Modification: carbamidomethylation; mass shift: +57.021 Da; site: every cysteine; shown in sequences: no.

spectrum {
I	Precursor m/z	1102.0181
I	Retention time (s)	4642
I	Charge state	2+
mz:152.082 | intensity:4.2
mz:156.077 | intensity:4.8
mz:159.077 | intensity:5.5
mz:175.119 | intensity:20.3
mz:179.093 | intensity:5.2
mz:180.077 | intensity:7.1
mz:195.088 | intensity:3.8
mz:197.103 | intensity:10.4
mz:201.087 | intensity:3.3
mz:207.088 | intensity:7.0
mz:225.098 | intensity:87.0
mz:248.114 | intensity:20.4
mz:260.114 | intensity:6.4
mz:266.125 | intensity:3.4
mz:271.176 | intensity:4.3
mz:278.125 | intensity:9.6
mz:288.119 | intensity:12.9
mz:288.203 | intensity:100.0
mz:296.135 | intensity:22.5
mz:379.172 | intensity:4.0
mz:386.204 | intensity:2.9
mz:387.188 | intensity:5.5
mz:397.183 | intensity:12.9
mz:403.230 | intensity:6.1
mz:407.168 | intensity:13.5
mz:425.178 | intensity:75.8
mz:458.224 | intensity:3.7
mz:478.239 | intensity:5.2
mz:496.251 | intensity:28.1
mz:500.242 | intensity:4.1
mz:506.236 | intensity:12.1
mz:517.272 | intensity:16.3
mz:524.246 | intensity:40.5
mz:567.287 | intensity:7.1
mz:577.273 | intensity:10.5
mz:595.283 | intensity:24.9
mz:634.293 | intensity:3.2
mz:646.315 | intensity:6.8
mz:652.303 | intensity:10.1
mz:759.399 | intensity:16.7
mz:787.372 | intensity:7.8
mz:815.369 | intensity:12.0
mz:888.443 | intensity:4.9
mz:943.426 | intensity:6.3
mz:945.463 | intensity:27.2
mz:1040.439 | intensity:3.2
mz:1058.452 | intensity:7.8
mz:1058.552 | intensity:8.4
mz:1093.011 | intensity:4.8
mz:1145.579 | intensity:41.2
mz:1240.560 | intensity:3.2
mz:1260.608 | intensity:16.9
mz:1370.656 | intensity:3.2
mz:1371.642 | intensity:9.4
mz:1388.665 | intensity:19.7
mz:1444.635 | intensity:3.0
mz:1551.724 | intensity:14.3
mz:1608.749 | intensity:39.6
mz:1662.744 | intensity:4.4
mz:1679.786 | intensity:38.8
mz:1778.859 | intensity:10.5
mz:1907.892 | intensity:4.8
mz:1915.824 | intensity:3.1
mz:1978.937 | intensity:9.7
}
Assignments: 175.12 -> y(1) +R, 288.20 -> y(2) +L, 403.23 -> y(3) +D, 517.27 -> y(4) +N, 646.32 -> y(5) +E, 759.40 -> y(6) +L, 888.44 -> y(7) +Q(+0.98), 945.46 -> y(8) +G, 1058.55 -> y(9) +I, 1145.58 -> y(10) +S, 1260.61 -> y(11) +D, 1388.67 -> y(12) +Q, 1551.72 -> y(13) +Y, 1608.75 -> y(14) +G, 1679.79 -> y(15) +A, 1778.86 -> y(16) +V, 1907.89 -> y(17) +E, 1978.94 -> y(18) +A, 225.10 -> b(2) +HS, 296.14 -> b(3) +A, 425.18 -> b(4) +E, 524.25 -> b(5) +V, 595.28 -> b(6) +A, 652.30 -> b(7) +G, 815.37 -> b(8) +Y, 943.43 -> b(9) +Q, 1058.45 -> b(10) +D, 1444.64 -> b(14), 1915.82 -> b(18), 271.18 -> y(2)-17, 386.20 -> y(3)-17, 500.24 -> y(4)-17, 1370.66 -> y(12)-18, 1371.64 -> y(12)-17, 207.09 -> b(2)-18, 278.13 -> b(3)-18, 407.17 -> b(4)-18, 506.24 -> b(5)-18, 577.27 -> b(6)-18, 634.29 -> b(7)-18, 1040.44 -> b(10)-18, 1240.56 -> b(12)-18, 197.10 -> a(2), 397.18 -> a(4), 496.25 -> a(5), 567.29 -> a(6), 787.37 -> a(8), 1093.01 -> parent-18^2+, 159.08 -> int. SA, 201.09 -> int. AE, 288.12 -> int. SAE, 387.19 -> int. SAEV
Peptide call: HSAEVAGYQDSIGQ(+0.98)LENDLR [confident, 99%]
Formula: C92H143N27O36
Theoretical neutral mass: 2202.0189 Da
Precursor error: +1.2 ppm
Explained intensity: 92%
Bonds covered: 18 of 19
Source protein: Alpha-internexin (INA, Q16352)

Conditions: The specimen is from Homo sapiens. The sample: clinical group: histologically normal; time: fetal; material: brain; extract: basic reversed-phase peptide fractionation; method: basic reversed-phase fractionation, LTQ Orbitrap Elite; fraction: 11. Protease used: trypsin. Peptide fragmentation: HCD.